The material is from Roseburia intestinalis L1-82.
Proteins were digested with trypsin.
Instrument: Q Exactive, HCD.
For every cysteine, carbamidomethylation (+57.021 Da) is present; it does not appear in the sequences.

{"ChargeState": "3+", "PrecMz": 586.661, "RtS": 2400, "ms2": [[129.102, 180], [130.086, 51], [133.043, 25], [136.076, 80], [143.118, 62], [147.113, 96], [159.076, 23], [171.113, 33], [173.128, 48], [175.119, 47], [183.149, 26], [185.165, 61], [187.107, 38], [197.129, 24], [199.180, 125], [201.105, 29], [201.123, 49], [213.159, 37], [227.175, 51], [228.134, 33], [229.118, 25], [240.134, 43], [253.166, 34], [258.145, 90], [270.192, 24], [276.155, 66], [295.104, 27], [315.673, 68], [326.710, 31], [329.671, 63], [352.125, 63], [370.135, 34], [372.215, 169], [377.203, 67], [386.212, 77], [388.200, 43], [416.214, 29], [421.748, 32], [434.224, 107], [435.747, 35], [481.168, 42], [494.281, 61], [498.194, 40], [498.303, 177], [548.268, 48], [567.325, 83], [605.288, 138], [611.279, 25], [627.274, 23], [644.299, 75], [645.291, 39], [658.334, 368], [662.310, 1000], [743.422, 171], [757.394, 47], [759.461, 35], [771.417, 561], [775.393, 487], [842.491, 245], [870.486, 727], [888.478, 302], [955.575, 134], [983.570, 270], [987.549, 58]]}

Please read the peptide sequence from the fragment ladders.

Precursor m/z 586.661 at 3+ works out to 1756.961 Da neutral mass.

y series, read from the C-terminus, beginning at water plus a proton (19.018):
y1 147.113: +128.095 = K
y2 276.155: +129.042 = E
y3 377.203: +101.048 = T
y4 434.224: +57.021 = G
y5 548.268: +114.044 = N
y6 605.288: +57.020 = G
y7 662.310: +57.022 = G
y8 775.393: +113.083 = L/I
y9 888.478: +113.085 = L/I
y10 987.549: +99.071 = V
From: last y ion; to: whole peptide (MH+); difference: 770.42 = a stretch of undetermined residues

b ions read from the N-terminal end; the starting point is a proton (1.007):
b2 270.192: +269.185 = a mass that would fit L/I + R
b4 498.303: +228.111 = a mass that would fit D + L/I, or E + V, or M + P
b5 658.334: +160.031 = C(+57.02)
b6 771.417: +113.083 = L/I
b7 870.486: +99.069 = V
b8 983.570: +113.084 = L/I

Partial sequence: [269.185][228.111]CLVLLGGNGTEK. L = Leu or Ile.

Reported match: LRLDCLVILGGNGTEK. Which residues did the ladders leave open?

269.185 Da is LR, whose residues add up to 269.185.
228.111 Da is LD, whose residues add up to 228.111.
The whole peptide comes to 1756.951 Da, against 1756.961 measured.

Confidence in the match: very high, 99%
Assignments:
129.102: y1-H2O
130.086: y1-NH3
133.043: immonium C(cam)
143.118: internal LG-CO
147.113: y1
159.076: internal GT
171.113: internal LG
185.165: internal LV-CO
199.180: internal IL-CO
201.123: internal LD-CO
213.159: internal LV
227.175: internal IL
228.134: internal LGG
229.118: internal LD
253.166: b2-NH3
258.145: y2-H2O
270.192: b2
276.155: y2
329.671: b5²⁺
377.203: y3
386.212: b6²⁺
388.200: y8²⁺
416.214: y4-H2O
434.224: y4
435.747: b7²⁺
494.281: y10²⁺
498.303: b4
548.268: y5
605.288: y6
644.299: y7-H2O
658.334: b5
662.310: y7
743.422: a6
771.417: b6
775.393: y8
842.491: a7
870.486: b7
888.478: y9
955.575: a8
983.570: b8
987.549: y10